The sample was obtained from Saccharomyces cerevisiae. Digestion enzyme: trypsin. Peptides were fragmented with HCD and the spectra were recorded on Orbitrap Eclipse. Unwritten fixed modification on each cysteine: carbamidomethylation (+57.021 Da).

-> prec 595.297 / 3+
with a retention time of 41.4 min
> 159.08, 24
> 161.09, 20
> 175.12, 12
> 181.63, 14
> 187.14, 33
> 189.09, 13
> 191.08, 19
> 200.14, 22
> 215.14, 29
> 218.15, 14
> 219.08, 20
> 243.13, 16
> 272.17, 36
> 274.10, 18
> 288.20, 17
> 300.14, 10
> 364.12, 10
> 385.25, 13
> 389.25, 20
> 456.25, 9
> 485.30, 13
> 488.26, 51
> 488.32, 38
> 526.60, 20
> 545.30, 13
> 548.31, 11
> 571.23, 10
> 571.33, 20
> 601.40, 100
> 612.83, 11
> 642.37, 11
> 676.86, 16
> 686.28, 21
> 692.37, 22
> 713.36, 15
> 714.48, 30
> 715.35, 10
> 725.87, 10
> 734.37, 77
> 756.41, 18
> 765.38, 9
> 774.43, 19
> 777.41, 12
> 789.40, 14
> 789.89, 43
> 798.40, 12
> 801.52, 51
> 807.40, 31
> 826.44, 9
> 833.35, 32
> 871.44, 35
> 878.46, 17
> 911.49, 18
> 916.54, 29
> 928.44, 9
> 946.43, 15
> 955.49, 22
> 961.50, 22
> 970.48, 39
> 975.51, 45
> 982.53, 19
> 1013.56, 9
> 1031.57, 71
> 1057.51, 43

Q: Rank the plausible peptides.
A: TSQN[Deamidated]GAEIAHSLENIAK
Est. probability: 98%

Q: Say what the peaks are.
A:
| m/z | ion |
|---|---|
| 161.09 | a2 |
| 189.09 | b2 |
| 200.14 | y2-H2O |
| 218.15 | y2 |
| 456.25 | y8^2 |
| 548.31 | y10^2 |
| 612.83 | y11^2 |
| 676.86 | y13^2 |
| 734.37 | y14^2 |
| 774.43 | y7 |
| 789.40 | y15-H2O^2 |
| 789.89 | y15-NH3^2 |
| 798.40 | y15^2 |
| 911.49 | y8 |
| 982.53 | y9 |

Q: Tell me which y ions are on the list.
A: y2, y7, y8, y9, y10, y11, y13, y14 and y15.

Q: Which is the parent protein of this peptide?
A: Protein IVY1 (IVY1, Q04934), residues 129 to 145.

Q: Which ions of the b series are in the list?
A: b2.

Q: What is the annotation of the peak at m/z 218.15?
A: That peak, m/z 218.15, is y2: the last 2 residues (AK), charge 1+.